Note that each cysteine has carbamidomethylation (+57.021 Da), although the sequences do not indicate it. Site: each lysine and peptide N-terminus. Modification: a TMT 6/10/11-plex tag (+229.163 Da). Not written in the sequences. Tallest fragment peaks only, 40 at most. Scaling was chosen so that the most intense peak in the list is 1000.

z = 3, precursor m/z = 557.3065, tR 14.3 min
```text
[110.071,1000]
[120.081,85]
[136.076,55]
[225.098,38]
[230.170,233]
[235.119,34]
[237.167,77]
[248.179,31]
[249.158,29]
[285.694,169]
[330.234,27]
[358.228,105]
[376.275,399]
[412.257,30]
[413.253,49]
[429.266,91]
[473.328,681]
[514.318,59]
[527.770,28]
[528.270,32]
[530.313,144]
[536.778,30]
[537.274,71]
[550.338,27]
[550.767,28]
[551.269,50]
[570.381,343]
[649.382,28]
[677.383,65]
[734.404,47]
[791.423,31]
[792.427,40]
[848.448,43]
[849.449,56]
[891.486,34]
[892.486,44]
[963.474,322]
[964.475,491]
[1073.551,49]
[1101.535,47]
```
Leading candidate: QATFGGGDHPPK
Assignment confidence: 99%
Alternatives: n/a
Modified residues: only the fixed ones
Share of listed intensity explained: 75%
Bonds covered: 11 of 11
Protein match: Glutathione S-transferase class-mu 26 kDa isozyme (P08515)
Protein positions: 207-218
Species: Schistosoma japonicum
Specificity: one end was not made by the enzyme
Matched peaks:
m/z 110.07: immonium H
m/z 473.33: y2
m/z 376.28: y1
m/z 570.38: y3
m/z 963.47: b8
m/z 230.17: tag ion
m/z 285.69: y3 2+
m/z 530.31: b3
m/z 358.23: b1
m/z 429.27: b2
m/z 120.08: immonium F
m/z 237.17: y2 2+
m/z 677.38: b4
m/z 734.40: b5
m/z 848.45: b7
m/z 235.12: int HP
m/z 791.42: b6
m/z 550.77: b9 2+
m/z 330.23: a1

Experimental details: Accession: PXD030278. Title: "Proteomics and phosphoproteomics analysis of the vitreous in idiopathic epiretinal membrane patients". The sample was prepared from Homo sapiens. The enzyme used for digestion was trypsin. The instrument was Orbitrap Exploris 480, and the fragmentation method was HCD.